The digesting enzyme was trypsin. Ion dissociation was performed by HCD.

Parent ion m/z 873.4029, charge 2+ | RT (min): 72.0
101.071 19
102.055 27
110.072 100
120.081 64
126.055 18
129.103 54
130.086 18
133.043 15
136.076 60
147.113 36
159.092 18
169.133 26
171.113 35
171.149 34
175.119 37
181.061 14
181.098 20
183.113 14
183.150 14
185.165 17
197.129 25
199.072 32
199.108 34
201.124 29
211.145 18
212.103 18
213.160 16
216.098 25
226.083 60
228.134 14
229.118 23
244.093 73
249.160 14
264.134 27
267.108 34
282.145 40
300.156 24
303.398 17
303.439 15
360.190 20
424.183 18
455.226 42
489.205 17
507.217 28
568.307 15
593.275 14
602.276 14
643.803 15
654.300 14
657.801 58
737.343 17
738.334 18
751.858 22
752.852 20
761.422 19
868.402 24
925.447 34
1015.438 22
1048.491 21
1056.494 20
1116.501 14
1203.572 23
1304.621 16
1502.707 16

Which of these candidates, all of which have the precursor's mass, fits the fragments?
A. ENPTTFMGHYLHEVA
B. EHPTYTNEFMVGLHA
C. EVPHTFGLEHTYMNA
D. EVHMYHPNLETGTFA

ENPTTFMGHYLHEVA, listed as A. Counting the matched b and y ions gives 11 for A, 1 for B, 1 for C and 1 for D.

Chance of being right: 0.99
Fragment matches: a1 at 102.055, imm. H at 110.072, imm. F at 120.081, imm. Y at 136.076, y2-H2O at 171.113, int(PT-H2O) at 181.098, int(PT) at 199.108, int(EV-CO) at 201.124, int(NP) at 212.103, a2 at 216.098, b2-H2O at 226.083, int(EV) at 229.118, b2 at 244.093, int(HE) at 267.108, y3-H2O at 300.156, b4-H2O at 424.183, y4 at 455.226, y5 at 568.307, y10-H2O 2+ at 593.275, y10 2+ at 602.276, y11-H2O 2+ at 643.803, y13 2+ at 751.858, y8 at 925.447, b9 at 1015.438, y9 at 1056.494, y10 at 1203.572, y11 at 1304.621, y13 at 1502.707